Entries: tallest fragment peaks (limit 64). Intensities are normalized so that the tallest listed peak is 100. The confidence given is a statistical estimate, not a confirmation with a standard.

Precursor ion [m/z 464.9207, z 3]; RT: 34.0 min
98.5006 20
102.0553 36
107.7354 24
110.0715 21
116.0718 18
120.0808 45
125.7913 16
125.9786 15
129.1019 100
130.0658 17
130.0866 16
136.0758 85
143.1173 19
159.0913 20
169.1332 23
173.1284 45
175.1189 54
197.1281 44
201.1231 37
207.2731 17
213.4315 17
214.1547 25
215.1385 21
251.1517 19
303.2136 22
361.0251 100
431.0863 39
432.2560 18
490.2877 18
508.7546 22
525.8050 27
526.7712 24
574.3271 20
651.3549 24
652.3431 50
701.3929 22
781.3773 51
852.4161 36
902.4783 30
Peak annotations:
- 175.12: y1+ +R
- 303.21: y2+ +K
- 432.26: y3+ +E
- 652.34: y5+ +GY
- 781.38: y6+ +E
- 852.42: y7+ +A
- 526.77: y9++ +SL
- 214.15: a2+
- 102.06: E immonium
- 136.08: Y immonium
Proposed peptide: QLVSLAEGYEKR - 0.99
Modifications: none
Calculated mass: 1391.7409 Da
Precursor mass error: -0.4 ppm
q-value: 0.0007
Order not fixed by the main ion series: Q1-V3, S4-L5, G8-Y9

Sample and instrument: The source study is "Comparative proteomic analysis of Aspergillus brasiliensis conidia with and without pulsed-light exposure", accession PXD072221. This one is from Aspergillus brasiliensis CBS 101740. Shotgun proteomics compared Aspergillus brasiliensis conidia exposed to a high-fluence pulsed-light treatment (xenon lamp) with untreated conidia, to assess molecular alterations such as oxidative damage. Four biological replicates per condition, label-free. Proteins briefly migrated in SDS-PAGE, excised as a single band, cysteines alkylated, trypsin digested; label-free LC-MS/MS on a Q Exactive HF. The proteins had been digested by trypsin. Note that the instrument was Q Exactive HF.